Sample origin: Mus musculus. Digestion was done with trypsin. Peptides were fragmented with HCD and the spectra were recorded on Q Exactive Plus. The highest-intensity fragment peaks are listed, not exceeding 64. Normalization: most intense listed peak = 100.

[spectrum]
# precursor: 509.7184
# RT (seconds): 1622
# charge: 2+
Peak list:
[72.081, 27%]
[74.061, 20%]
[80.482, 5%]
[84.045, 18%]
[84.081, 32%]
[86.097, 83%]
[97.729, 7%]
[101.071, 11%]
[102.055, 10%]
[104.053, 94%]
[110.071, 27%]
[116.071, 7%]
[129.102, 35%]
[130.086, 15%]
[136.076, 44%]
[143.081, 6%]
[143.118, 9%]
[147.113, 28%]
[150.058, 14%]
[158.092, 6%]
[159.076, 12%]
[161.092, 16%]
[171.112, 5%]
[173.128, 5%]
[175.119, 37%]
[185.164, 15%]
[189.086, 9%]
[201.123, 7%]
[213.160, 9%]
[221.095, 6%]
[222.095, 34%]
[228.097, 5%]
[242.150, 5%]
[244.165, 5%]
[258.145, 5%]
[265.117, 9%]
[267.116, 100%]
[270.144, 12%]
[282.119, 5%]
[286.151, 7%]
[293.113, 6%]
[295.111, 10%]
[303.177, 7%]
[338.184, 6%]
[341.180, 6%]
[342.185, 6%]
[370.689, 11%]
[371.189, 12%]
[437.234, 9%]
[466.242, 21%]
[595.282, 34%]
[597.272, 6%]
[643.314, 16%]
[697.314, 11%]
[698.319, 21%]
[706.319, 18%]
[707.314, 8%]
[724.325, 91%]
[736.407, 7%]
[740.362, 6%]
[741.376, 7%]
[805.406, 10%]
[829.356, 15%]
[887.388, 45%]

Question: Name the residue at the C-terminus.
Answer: Arginine (R)

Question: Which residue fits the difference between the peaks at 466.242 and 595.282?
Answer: The residue matching the gap of 129.040 is glutamate (E), residue mass 129.043.

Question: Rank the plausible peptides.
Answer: MYEEYQR, 99%

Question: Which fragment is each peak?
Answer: immonium E-H2O = 84.045, immonium Q = 101.071, immonium E = 102.055, immonium M = 104.053, immonium Y = 136.076, y1-NH3 = 158.092, y1 = 175.119, internal-YE-CO = 265.117, a2 = 267.116, y2-NH3 = 286.151, internal-YE = 293.113, b2 = 295.111, y2 = 303.177, y3 = 466.242, y4 = 595.282, y5-H2O = 706.319, y5 = 724.325, y6 = 887.388

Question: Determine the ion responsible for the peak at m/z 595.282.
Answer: m/z: 595.282 | Ion: y4 | Description: the last 4 residues (EYQR), charge 1+

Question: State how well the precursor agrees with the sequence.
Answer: Error -0.3 ppm vs. calculated m/z 509.7186.